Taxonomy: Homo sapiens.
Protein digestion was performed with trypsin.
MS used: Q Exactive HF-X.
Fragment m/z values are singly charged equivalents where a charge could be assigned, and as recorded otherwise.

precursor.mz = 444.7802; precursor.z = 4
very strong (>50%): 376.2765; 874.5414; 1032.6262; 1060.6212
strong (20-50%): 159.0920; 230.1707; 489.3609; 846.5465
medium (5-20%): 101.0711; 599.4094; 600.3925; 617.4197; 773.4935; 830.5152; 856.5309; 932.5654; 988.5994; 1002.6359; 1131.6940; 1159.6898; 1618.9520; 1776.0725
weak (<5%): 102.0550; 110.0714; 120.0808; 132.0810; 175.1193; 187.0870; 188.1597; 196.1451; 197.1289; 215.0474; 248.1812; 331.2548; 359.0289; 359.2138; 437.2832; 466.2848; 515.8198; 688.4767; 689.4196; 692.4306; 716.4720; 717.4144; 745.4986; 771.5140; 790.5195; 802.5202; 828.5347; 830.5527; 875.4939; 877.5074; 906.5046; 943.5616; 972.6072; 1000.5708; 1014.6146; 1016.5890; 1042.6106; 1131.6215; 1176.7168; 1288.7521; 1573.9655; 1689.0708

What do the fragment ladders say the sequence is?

Precursor at m/z 444.7802 and 4+, hence neutral mass 1775.092 Da.

We read the y series from the C-terminus, starting from water plus a proton (19.018):
y1 376.2765: +357.2587 = K(+229.16)
y2 489.3609: +113.0844 = L/I
y3 617.4197: +128.0588 = Q
From the last y ion to the intact peptide (MH+): 1158.68 = a stretch that the mass alone does not identify

b-ion ladder, read starting at the N-terminus, from a single proton (1.007):
b1 359.2138: +358.2065 = E with the terminal +229.16
b2 716.4720: +357.2582 = K(+229.16)
b3 773.4935: +57.0215 = G
b4 874.5414: +101.0479 = T
b5 1060.6212: +186.0798 = W
b6 1159.6898: +99.0686 = V
MH+ minus water minus the last b ion: 598.40 = a stretch that the mass alone does not identify

Assigned peptide [+229.1629]-EK[+229.1629]GTWVQLK[+229.1629], theoretical mass 1775.091 Da. The masses do not tell L from I, so that choice is not read from the ladders.

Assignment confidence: 99%
Labelled peaks: [(101.0711, "immonium Q"), (102.0550, "immonium E"), (159.0920, "immonium W"), (230.1707, "tag ion"), (359.2138, "b1"), (376.2765, "y1"), (489.3609, "y2"), (599.4094, "y3-H2O"), (600.3925, "y3-NH3"), (617.4197, "y3"), (688.4767, "a2"), (716.4720, "b2"), (745.4986, "a3"), (773.4935, "b3"), (846.5465, "a4"), (856.5309, "b4-H2O"), (874.5414, "b4"), (1032.6262, "a5"), (1042.6106, "b5-H2O"), (1060.6212, "b5"), (1131.6940, "a6"), (1159.6898, "b6")]